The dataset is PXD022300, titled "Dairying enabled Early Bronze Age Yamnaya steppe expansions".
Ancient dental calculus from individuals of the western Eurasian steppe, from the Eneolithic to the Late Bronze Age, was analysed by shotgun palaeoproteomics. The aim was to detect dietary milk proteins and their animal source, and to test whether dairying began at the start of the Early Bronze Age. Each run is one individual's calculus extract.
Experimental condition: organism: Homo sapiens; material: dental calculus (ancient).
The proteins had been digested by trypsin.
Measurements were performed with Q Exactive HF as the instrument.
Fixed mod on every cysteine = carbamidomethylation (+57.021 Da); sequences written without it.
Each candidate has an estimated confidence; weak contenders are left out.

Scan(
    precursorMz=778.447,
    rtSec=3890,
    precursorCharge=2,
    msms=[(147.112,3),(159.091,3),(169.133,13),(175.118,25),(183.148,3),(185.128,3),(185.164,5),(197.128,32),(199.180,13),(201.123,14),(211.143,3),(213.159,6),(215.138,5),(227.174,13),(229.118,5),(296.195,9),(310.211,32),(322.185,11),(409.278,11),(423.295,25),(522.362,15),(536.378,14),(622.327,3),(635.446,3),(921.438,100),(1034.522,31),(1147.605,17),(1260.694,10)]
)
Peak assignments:
  175.12 y1
  622.33 y5
  921.44 y8
  1034.52 y9
  1147.61 y10
  1260.69 y11
  197.13 b2
  296.20 b3
  409.28 b4
  522.36 b5
  635.45 b6
  169.13 a2
  183.15 internal LP-CO
  185.16 internal VL-CO
  199.18 internal LI-CO
  211.14 internal LP
  213.16 internal VL
  227.17 internal LI
  310.21 internal PVL
  423.30 internal PVLI
  536.38 internal PVLIL
Top hit: VPVLILPSDQFATR
Confidence: very strong
Modifications: none
Chemical formula: C72H118N18O20
Explained intensity: 90%
Cleavages seen: 7 of 13
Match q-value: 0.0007
Residues the ladder does not order: V1-P2, P7-D9, Q10-T13